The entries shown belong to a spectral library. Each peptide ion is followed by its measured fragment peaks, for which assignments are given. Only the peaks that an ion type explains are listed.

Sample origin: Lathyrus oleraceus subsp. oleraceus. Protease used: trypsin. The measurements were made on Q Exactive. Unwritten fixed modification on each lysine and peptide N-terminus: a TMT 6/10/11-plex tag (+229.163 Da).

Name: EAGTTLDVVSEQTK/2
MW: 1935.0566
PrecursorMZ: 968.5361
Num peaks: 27
230.170 935 cleaved tag
331.218 289 a1
359.212 496 b1
376.276 330 y1
402.255 118 a2
430.250 244 b2
477.324 256 y2
487.273 166 b3
560.324 116 a4
588.318 220 b4
605.382 216 y3
661.371 69 a5
671.357 70 b5-H2O
689.366 211 b5
734.425 112 y4
802.451 123 b6
821.457 318 y5
899.470 63 b7-H2O
917.478 999 b7
920.525 198 y6
1016.547 265 b8
1019.594 169 y7
1115.617 199 b9
1134.623 73 y8
1247.710 76 y9
1348.740 50 y10
1577.851 48 y13
Reliability: very strong

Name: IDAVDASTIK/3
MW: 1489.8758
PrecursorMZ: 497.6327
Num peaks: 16
159.076 55 AS internal
230.170 450 cleaved tag
315.259 91 a1
343.254 126 b1
376.275 999 y1
458.281 785 b2
489.359 370 y2
501.323 111 a3
529.318 888 b3
590.406 132 y3
600.393 85 a4
628.386 312 b4
677.438 93 y4
743.413 834 b5
814.448 80 b6
883.474 91 b7-H2O
Reliability: very strong

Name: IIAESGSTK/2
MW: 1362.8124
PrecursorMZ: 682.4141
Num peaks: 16
230.170 999 cleaved tag
315.259 302 a1
343.254 418 b1
359.248 21 y1-NH3
376.275 94 y1
456.339 187 b2
477.325 79 y2
527.376 105 b3
564.355 34 y3
621.376 55 y4
628.427 29 a4
656.417 73 b4
708.410 93 y5
837.454 48 y6
908.495 124 y7
1021.568 182 y8
Reliability: very strong

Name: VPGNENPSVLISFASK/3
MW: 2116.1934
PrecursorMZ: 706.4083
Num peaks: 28
120.081 81 immonium F
167.081 238 PS-H2O internal
185.092 63 PS internal
230.170 406 cleaved tag
301.243 128 a1
329.238 526 b1
376.275 285 y1
398.167 56 PGNE internal
463.308 438 y2
483.313 100 b3
512.210 135 PGNEN internal
534.345 382 y3
597.356 246 b4
681.413 254 y4
698.403 70 a5
709.370 58 b5-NH3
726.398 617 b5
768.445 475 y5
812.446 57 a6
823.415 142 b6-NH3
840.441 999 b6
881.529 159 y6
994.613 69 y7
1006.515 227 b8-H2O
1007.505 116 b8-NH3
1024.527 143 b8
1105.584 58 b9-H2O
1123.595 119 b9
Reliability: very strong